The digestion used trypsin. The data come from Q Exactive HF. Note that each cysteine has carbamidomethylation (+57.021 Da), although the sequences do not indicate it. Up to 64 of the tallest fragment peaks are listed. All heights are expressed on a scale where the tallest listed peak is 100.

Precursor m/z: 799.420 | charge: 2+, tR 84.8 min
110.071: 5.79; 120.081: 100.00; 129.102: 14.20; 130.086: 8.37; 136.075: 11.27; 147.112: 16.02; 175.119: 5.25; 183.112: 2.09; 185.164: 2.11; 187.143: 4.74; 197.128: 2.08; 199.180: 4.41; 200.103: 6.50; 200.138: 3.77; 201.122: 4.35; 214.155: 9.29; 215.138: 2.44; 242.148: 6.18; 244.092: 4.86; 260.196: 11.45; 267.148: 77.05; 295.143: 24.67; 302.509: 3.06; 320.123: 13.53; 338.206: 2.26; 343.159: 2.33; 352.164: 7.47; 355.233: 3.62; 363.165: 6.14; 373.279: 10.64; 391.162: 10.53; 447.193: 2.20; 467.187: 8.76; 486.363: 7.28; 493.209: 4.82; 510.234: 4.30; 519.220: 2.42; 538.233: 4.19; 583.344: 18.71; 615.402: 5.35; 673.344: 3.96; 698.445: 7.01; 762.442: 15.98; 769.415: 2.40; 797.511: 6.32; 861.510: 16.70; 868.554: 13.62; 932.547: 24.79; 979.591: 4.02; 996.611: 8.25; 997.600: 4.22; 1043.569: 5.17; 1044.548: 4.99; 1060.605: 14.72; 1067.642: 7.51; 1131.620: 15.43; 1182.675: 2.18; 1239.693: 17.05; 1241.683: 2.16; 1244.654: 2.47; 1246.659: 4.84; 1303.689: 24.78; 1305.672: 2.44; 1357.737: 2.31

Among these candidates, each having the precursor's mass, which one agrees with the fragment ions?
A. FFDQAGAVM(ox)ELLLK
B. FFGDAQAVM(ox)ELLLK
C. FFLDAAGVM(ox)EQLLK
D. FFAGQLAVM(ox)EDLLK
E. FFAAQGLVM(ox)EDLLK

Answer: B, FFGDAQAVM(ox)ELLLK.

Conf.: secure
Peak annotations:
120.081 F immonium
129.102 y1-H2O
130.086 y1-NH3
147.112 y1
200.103 int(AQ)
244.092 int(GDA)
260.196 y2
267.148 a2
295.143 b2
320.123 int(FGD)
352.164 b3
373.279 y3
391.162 int(FGDA)
447.193 int(AVM(ox)E)
467.187 b4
486.363 y4
510.234 a5
538.233 b5
615.402 y5
698.445 y6-CH4SO
762.442 y6
797.511 y7-CH4SO
861.510 y7
932.547 y8
996.611 y9-CH4SO
1043.569 y9-NH3
1060.605 y9
1067.642 y10-CH4SO
1182.675 y11-CH4SO
1239.693 y12-CH4SO
1246.659 y11
1303.689 y12